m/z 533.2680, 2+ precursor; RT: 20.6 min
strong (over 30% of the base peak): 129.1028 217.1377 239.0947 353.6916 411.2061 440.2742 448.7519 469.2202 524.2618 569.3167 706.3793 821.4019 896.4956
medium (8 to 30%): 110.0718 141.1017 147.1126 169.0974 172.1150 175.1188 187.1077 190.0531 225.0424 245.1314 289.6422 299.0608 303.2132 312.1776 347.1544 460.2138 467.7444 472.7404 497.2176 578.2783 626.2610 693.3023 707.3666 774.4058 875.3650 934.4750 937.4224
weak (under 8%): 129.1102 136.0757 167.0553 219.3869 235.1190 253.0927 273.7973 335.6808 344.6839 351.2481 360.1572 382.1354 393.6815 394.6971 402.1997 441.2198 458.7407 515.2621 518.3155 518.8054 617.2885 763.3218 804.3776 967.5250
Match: MIDHEHRK (prob. 0.99)
Explained intensity: 62%
Bonds covered: 7 of 7
Measured neutral mass: 1064.521 Da
Order not shown by the fragments: none
Interpreted peaks:
m/z 110.07: Imm-H
m/z 129.10: y1-H2O
m/z 147.11: y1
m/z 217.14: a2
m/z 245.13: b2
m/z 253.09: internal DH
m/z 303.21: y2
m/z 344.68: y5-H2O++
m/z 353.69: y5++
m/z 360.16: b3
m/z 382.14: internal DHE
m/z 402.20: y6-H2O++
m/z 411.21: y6++
m/z 440.27: y3
m/z 458.74: y7-H2O++
m/z 460.21: b7++
m/z 467.74: y7++
m/z 469.22: a4
m/z 497.22: b4
m/z 524.26: precursor-H2O++
m/z 569.32: y4
m/z 626.26: b5
m/z 706.38: y5
m/z 763.32: b6
m/z 804.38: y6-NH3
m/z 821.40: y6
m/z 934.48: y7

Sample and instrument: The sample originates from Homo sapiens. The peptide ions were fragmented by HCD.